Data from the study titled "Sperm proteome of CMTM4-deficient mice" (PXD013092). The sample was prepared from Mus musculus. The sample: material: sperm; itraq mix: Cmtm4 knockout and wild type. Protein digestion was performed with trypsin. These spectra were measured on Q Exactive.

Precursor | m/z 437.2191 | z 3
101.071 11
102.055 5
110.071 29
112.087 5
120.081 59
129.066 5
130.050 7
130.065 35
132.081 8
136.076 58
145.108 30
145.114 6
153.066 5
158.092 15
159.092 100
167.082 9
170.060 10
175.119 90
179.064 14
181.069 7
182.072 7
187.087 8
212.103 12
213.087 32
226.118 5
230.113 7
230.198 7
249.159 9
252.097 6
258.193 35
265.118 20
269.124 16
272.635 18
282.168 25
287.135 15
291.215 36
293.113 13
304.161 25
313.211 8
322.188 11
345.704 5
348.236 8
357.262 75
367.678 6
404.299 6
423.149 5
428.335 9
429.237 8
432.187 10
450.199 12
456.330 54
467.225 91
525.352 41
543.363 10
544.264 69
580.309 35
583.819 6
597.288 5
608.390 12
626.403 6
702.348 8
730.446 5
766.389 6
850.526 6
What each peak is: 175.119 -> y1 +R, 304.161 -> y2 +E, 467.225 -> y3 +Y, 580.309 -> y4 +L, 766.389 -> y5 +W, 282.168 -> b1 +(itraq4)-H, 429.237 -> b2 +F, 544.264 -> b3 +D, 272.635 -> b3^2+, 158.092 -> y1-17, 287.135 -> y2-17, 450.199 -> y3-17, 265.118 -> int(YE-28), 293.113 -> int(YE), 102.055 -> E immonium, 110.071 -> H immonium, 112.087 -> R-17 immonium, 120.081 -> F immonium, 136.076 -> Y immonium, 159.092 -> W immonium, 145.108 -> whole tag
Candidate sequences:
#1 (itraq4)-HFDWLYER: 99%
Mods: an iTRAQ 4-plex tag on the N-terminus | Chemical formula: C60[13C]3H84N15[15N]O15 | Calculated mass: 1308.6373 Da | Share of listed intensity explained: 55% | Backbone bonds with an ion: 7 of 7 | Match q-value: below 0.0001 | Protein: Sorting nexin-9 (Snx9, Q91VH2) | Organism: Mus musculus | Precursor neutral mass: 1308.635 Da